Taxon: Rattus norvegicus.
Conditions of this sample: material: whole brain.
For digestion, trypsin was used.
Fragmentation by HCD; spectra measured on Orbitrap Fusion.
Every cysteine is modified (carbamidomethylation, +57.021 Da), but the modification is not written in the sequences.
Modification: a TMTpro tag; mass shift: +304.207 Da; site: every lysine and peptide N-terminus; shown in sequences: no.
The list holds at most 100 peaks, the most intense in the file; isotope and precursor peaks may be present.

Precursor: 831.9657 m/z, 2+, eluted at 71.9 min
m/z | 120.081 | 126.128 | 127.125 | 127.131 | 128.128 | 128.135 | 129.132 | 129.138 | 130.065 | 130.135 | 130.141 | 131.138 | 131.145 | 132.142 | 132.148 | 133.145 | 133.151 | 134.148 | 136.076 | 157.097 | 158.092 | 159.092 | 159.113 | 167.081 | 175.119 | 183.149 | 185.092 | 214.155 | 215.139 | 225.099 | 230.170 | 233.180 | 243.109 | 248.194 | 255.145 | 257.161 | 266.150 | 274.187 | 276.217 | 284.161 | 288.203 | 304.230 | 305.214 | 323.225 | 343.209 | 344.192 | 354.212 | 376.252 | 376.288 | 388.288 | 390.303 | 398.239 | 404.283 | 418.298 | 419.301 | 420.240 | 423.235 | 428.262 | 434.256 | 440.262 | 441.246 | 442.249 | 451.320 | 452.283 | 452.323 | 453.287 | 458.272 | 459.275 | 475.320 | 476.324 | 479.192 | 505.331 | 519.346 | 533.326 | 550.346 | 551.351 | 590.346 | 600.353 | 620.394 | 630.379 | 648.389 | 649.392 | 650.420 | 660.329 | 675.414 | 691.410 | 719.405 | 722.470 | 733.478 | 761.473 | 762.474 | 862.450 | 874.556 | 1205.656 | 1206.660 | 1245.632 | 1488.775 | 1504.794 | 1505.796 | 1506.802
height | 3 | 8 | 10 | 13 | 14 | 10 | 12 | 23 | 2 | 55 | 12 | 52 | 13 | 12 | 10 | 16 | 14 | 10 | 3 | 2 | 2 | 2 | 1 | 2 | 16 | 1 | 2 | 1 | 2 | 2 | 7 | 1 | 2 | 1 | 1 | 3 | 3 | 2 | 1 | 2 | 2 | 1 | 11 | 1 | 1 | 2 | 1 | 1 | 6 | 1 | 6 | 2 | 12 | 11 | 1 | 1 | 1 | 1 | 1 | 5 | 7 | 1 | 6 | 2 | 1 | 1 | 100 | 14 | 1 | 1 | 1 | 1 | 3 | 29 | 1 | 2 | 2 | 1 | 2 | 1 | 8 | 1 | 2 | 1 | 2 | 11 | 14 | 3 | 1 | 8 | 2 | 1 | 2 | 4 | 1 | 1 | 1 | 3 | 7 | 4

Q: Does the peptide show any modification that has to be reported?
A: None to report.

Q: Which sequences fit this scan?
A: LTELLESDPSVR - very high, 99%

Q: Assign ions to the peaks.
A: 126.13 = reporter; 127.13 = reporter; 127.13 = reporter; 128.13 = reporter; 128.14 = reporter; 129.13 = reporter; 129.14 = reporter; 130.14 = reporter; 130.14 = reporter; 131.14 = reporter; 131.15 = reporter; 132.14 = reporter; 132.15 = reporter; 133.15 = reporter; 133.15 = reporter; 134.15 = reporter; 157.10 = PS-CO internal; 158.09 = y1-NH3; 167.08 = PS-H2O internal; 175.12 = y1; 185.09 = PS internal; 257.16 = y2-NH3; 266.15 = PSV-H2O internal; 274.19 = y2; 284.16 = PSV internal; 305.21 = intact tag; 343.21 = y3-H2O; 344.19 = y3-NH3; 390.30 = a1; 418.30 = b1; 419.30 = b1 M+1; 440.26 = y4-H2O; 441.25 = y4-NH3; 442.25 = y4-NH3 M+1; 458.27 = y4; 459.28 = y4 M+1; 519.35 = b2; 620.39 = a3; 630.38 = b3-H2O; 648.39 = b3; 649.39 = b3 M+1; 660.33 = y6; 733.48 = a4; 761.47 = b4; 762.47 = b4 M+1; 874.56 = b5; 1205.66 = b8; 1206.66 = b8 M+1; 1245.63 = y11

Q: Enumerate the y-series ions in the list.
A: y1, y2, y4, y6 and y11.